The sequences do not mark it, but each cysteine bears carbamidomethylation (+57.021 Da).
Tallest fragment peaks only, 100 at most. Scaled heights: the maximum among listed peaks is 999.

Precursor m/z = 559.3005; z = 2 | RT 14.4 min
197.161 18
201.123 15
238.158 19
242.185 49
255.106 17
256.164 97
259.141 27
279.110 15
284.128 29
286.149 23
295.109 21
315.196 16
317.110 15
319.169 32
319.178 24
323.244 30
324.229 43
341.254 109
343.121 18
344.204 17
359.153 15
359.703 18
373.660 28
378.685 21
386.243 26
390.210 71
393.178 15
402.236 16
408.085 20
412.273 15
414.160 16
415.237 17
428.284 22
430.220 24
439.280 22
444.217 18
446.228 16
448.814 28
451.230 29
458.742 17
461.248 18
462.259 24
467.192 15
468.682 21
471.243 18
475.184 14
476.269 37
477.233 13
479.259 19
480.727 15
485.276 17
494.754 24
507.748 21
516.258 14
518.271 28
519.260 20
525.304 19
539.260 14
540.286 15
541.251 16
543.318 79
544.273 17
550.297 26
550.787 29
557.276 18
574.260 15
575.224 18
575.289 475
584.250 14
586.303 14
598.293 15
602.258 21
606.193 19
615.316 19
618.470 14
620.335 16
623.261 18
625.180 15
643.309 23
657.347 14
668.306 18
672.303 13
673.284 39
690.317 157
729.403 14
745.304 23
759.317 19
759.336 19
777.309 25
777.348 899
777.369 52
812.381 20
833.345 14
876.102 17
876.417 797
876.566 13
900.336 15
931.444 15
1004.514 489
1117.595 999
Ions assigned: {"319.169": "y3 +SGR", "390.210": "y4 +A", "461.248": "y5 +A", "518.271": "y6 +G", "575.289": "y7 +G", "690.317": "y8 +D", "777.348": "y9 +S", "876.417": "y10 +V", "1004.514": "y11 +K", "242.185": "b2 +LK", "341.254": "b3 +V", "428.284": "b4 +S", "543.318": "b5 +D", "657.347": "b7 +GG", "444.217": "y5-17", "557.276": "y7-18", "672.303": "y8-18", "673.284": "y8-17", "759.336": "y9-18", "323.244": "b3-18", "324.229": "b3-17", "525.304": "b5-18", "550.297": "prec-18^2", "550.787": "prec-17^2", "1117.595": "prec", "317.110": "internal-SDGG", "359.153": "internal-VSDG"}
Sequence: LKVSDGGAASGR
Chance of being right: 0.99
Elemental formula: C45H80N16O17
Monoisotopic mass: 1116.5887 Da
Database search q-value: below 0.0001
Protein match: Acylamino-acid-releasing enzyme (CCNA_02065, A0A0H3C9P9)
Residues: 92-103

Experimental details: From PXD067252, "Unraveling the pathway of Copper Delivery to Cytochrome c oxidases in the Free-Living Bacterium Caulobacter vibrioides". Organism(s): Caulobacter vibrioides NA1000. Experimental condition: strain: NA1000; material: whole cells. The digestion used trypsin. Spectrometer: timsTOF Pro.